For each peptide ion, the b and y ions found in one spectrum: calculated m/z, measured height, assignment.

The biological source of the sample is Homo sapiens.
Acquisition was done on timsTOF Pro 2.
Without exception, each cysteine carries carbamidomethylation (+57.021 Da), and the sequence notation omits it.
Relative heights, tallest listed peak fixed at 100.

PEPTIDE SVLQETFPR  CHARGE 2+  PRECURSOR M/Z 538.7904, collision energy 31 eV
300.192	100	b3
520.288	52	y4
649.330	87	y5
777.389	69	y6
890.473	72	y7

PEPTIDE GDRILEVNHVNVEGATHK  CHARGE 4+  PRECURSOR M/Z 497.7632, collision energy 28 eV
278.166	73	b5 2+
442.241	56	b4
456.257	48	y4
513.278	45	y5
517.773	100	b9 2+
567.307	78	b10 2+
624.328	78	b11 2+
642.321	49	y6
673.862	86	b12 2+
684.367	64	b6
783.436	8	b7
897.479	77	b8
954.500	32	y9

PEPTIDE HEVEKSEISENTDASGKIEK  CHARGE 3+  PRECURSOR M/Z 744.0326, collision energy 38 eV
267.109	59	b2
389.239	42	y3
420.198	30	b7 2+
476.740	100	b8 2+
495.220	87	b4
596.296	67	y11 2+
661.388	31	y6
732.425	62	y7
749.836	81	b13 2+
785.355	94	b14 2+
804.392	83	y15 2+
847.452	27	y8
932.960	85	y17 2+
952.473	12	b8
982.495	97	y18 2+
1039.505	49	b9
1047.016	65	y19 2+
1062.543	26	y10
1168.548	57	b10
1282.591	44	b11
1520.744	41	y14

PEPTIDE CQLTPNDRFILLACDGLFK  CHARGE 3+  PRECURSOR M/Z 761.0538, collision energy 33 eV
289.096	74	b2
402.181	79	b3
464.287	41	y4
493.230	96	b8 2+
503.228	59	b4
566.764	83	b9 2+
600.281	23	b5
623.306	80	b10 2+
679.848	58	b11 2+
736.390	62	b12 2+
810.381	45	y7
889.967	100	y15 2+
923.466	47	y8
937.948	50	b16 2+
940.490	47	y16 2+
994.490	47	b17 2+
997.032	76	y17 2+
1036.550	61	y9
1061.062	73	y18 2+
1149.634	35	y10

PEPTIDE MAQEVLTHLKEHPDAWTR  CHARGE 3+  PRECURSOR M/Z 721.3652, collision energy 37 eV
460.186	44	b4
570.283	69	y9 2+
695.355	41	y11 2+
745.363	48	y6
802.421	100	y13 2+
851.955	46	y14 2+
916.476	26	y15 2+
1139.559	20	y9
1389.702	23	y11

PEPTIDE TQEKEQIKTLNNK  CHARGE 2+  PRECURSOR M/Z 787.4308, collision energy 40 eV
375.199	48	y3
488.283	41	y4
589.330	48	y5
616.294	45	b5
717.425	100	y6
744.352	13	b6
958.568	31	y8
1087.611	72	y9
1199.663	24	b10
1344.748	37	y11

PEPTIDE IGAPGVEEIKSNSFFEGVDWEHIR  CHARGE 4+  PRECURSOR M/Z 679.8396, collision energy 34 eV
242.150	50	b3
288.203	54	y2
425.262	61	y3
477.743	59	y7 2+
495.293	52	b6
506.254	70	y8 2+
554.305	51	y4
570.775	47	y9 2+
624.335	39	b7
644.309	46	y10 2+
717.844	63	y11 2+
740.384	6	y5
761.360	100	y12 2+
818.381	44	y13 2+
855.411	69	y6
866.462	57	b9
925.945	6	y15 2+
954.479	65	y7
1011.501	31	y8
1047.008	23	y17 2+
1111.529	39	y18 2+
1140.543	43	y9
1189.574	30	y20 2+
1287.612	41	y10
1434.680	18	y11

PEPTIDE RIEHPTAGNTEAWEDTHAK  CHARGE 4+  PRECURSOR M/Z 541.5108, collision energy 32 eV
286.145	35	y5 2+
355.209	53	y3
367.701	93	b6 2+
399.235	100	b3
403.219	66	b7 2+
431.730	75	b8 2+
456.257	18	y4
479.225	61	y8 2+
488.752	78	b9 2+
536.294	60	b4
539.275	68	b10 2+
571.283	64	y5
603.797	62	b11 2+
633.347	38	b5
639.315	64	b12 2+
651.292	7	y11 2+
700.326	53	y6
732.355	46	b13 2+
734.394	38	b6
886.405	35	y7
957.442	23	y8
1206.586	41	b11

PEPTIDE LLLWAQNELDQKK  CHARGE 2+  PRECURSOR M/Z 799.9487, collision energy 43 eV
227.175	100	b2
340.259	24	b3
403.266	22	y3
518.293	51	y4
526.339	40	b4
631.377	27	y5
725.434	9	b6
760.420	17	y6
839.477	19	b7
874.463	20	y7
968.520	33	b8
1002.521	27	y8
1073.559	21	y9
1196.631	21	b10
1259.638	18	y10
1372.722	11	y11